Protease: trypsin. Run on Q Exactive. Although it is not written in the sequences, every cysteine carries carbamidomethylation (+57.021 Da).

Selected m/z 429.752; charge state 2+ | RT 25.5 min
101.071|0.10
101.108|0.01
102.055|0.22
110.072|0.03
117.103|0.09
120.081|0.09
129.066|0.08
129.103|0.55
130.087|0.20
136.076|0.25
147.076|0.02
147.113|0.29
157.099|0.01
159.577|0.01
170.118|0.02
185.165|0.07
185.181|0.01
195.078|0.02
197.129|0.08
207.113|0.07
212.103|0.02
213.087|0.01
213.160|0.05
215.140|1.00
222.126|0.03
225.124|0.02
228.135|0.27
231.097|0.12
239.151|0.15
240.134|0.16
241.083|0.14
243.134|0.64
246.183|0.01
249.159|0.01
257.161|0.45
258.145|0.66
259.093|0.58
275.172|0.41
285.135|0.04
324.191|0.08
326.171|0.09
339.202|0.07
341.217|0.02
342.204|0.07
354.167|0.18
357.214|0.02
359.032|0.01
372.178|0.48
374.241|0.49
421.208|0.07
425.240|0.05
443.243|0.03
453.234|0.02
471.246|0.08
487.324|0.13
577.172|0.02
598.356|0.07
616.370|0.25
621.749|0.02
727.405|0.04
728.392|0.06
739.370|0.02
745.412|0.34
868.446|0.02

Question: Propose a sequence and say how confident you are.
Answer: IEEIVQK [near certain]

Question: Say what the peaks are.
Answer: imm Q = 101.071 | imm K = 101.108 | imm E = 102.055 | y1-H2O = 129.103 | y1-NH3 = 130.087 | y1 = 147.113 | int. IV-CO = 185.165 | int. IV = 213.160 | a2 = 215.140 | b2-H2O = 225.124 | int. VQ = 228.135 | int. EE-CO = 231.097 | int. EE-H2O = 241.083 | b2 = 243.134 | y2-H2O = 257.161 | y2-NH3 = 258.145 | int. EE = 259.093 | y2 = 275.172 | int. EIV-H2O = 324.191 | int. IVQ = 341.217 | int. EIV = 342.204 | b3-H2O = 354.167 | y3-NH3 = 357.214 | b3 = 372.178 | y3 = 374.241 | int. EEIV = 471.246 | y4 = 487.324 | y5-H2O = 598.356 | y5 = 616.370 | y6-H2O = 727.405 | y6 = 745.412